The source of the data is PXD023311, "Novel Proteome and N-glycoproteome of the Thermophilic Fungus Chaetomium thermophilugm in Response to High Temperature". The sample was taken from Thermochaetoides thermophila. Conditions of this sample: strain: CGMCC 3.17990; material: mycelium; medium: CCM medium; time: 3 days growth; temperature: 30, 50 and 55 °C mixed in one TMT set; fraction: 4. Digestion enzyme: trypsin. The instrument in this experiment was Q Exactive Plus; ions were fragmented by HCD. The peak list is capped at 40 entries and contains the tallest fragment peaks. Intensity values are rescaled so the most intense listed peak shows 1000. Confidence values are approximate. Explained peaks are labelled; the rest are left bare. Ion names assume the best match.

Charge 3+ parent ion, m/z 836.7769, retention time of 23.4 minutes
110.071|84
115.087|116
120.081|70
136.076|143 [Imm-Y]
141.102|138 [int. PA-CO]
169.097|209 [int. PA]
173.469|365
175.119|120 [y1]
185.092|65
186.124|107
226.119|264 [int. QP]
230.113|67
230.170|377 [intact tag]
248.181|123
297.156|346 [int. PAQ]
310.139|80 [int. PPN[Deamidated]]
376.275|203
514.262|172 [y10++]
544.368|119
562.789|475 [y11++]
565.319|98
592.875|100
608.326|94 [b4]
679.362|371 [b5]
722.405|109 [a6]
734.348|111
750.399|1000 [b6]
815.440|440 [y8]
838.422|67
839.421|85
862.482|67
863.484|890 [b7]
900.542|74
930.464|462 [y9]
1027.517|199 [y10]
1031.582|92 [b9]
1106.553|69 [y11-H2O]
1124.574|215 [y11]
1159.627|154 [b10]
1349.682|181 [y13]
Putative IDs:
1. [TMT6plex]-YTGGAAIPAQPQPPN[Deamidated]GANSTPIR | 0.98
Chemical formula: C107[13C]4H175N30[15N]O35; Error: +4.7 ppm; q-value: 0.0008; Protein match: Serine/threonine-protein phosphatase 2A 56 kDa regulatory subunit (CTHT_0061290, G0SF98); Residues: 94-116; Stretches of unproven order: Y1-G4, P8-A9, P11-Q12, G16-I22